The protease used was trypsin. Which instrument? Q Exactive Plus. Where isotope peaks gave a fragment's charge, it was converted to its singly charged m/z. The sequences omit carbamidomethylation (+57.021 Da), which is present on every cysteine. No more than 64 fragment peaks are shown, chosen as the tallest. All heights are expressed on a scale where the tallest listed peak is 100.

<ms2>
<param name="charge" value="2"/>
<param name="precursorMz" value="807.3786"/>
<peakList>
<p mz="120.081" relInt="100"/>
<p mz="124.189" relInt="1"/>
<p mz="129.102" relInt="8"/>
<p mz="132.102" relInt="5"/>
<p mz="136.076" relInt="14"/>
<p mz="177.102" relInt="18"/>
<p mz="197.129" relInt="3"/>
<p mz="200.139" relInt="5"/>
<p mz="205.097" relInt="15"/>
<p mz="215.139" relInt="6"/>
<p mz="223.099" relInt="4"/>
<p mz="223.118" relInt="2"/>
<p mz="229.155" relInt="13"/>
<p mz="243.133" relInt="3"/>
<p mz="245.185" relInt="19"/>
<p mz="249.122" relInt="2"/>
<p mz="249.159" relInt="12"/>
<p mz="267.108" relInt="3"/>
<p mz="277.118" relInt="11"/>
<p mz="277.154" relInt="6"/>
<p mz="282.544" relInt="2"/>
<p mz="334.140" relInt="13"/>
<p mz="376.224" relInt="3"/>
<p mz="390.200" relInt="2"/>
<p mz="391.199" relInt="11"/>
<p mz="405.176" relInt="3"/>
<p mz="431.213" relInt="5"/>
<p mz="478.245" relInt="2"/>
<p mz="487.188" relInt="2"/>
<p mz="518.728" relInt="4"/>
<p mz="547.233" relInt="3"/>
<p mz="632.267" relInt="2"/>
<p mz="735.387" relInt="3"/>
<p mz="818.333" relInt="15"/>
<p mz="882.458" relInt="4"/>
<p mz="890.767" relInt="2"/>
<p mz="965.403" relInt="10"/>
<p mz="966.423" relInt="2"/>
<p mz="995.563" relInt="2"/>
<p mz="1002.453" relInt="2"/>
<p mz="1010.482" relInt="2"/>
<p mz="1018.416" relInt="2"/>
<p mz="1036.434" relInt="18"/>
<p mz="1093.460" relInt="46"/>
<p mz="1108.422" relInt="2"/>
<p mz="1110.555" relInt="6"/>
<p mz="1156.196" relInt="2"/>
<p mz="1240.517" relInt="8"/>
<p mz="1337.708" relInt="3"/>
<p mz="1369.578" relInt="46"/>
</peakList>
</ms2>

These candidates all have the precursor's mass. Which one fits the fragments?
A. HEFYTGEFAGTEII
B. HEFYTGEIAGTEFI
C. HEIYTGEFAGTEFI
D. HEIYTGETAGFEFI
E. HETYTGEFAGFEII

E: HETYTGEFAGFEII.

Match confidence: 99%
What each peak is: 132.102 (y1), 245.185 (y2), 267.108 (b2), 632.267 (b5), 818.333 (b7), 965.403 (b8), 1036.434 (b9), 518.728 (b9(2+)), 1093.460 (b10), 547.233 (b10(2+)), 1240.517 (b11), 1369.578 (b12), 1018.416 (b9-H2O), 177.102 (internal GF-CO), 205.097 (internal GF), 215.139 (internal EI-CO), 243.133 (internal EI), 249.122 (internal EF-CO), 277.118 (internal EF), 334.140 (internal GEF), 390.200 (internal FEI), 405.176 (internal GEFA), 120.081 (F immonium), 136.076 (Y immonium)